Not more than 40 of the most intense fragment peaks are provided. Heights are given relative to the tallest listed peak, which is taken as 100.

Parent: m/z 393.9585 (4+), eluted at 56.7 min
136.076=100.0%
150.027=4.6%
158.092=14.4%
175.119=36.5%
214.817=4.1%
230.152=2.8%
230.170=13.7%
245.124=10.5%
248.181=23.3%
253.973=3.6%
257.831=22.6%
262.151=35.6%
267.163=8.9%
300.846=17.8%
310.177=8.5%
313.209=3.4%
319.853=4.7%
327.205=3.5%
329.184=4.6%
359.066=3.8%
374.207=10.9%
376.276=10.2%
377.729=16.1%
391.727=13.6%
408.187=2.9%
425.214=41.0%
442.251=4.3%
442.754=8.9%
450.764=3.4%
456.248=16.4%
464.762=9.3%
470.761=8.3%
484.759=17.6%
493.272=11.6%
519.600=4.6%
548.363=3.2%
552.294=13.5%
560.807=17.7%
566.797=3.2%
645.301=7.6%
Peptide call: [TMT6plex]-RRQEEGYYSR
Confidence in the match: 98%
Formula: C64[13C]4H106N21[15N]O21 | Calculated monoisotopic mass: 1571.8007 Da | Error: +2.6 ppm | Matched intensity: 65% | Cleavages seen: 6 of 9 | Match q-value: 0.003
Explained peaks:
m/z 136.076: immonium Y
m/z 158.092: y1-NH3
m/z 175.119: y1
m/z 230.170: whole tag
m/z 245.124: y2-NH3
m/z 262.151: y2
m/z 267.163: b4 3+
m/z 310.177: b5 3+
m/z 327.205: b3-NH3 2+
m/z 329.184: b6 3+
m/z 391.727: b4-NH3 2+
m/z 408.187: y3-NH3
m/z 425.214: y3
m/z 456.248: b5-NH3 2+
m/z 464.762: b5 2+
m/z 484.759: b6-NH3 2+
m/z 493.272: b6 2+
m/z 645.301: y5

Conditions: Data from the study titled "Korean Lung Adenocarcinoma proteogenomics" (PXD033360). Source species: Homo sapiens. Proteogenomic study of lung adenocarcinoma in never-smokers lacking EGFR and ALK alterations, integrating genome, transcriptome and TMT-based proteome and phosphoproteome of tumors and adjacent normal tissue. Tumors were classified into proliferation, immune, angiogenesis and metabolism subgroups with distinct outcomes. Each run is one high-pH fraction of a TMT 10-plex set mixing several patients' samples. Sample conditions: material: lung tissue; clinical group: never-smoker lung adenocarcinoma without EGFR or ALK alteration; extract: tryptic peptides, high-pH reversed-phase fraction, global proteome; fraction: 10. Digestion enzyme: trypsin. MS2 spectra: HCD, acquired on Q Exactive.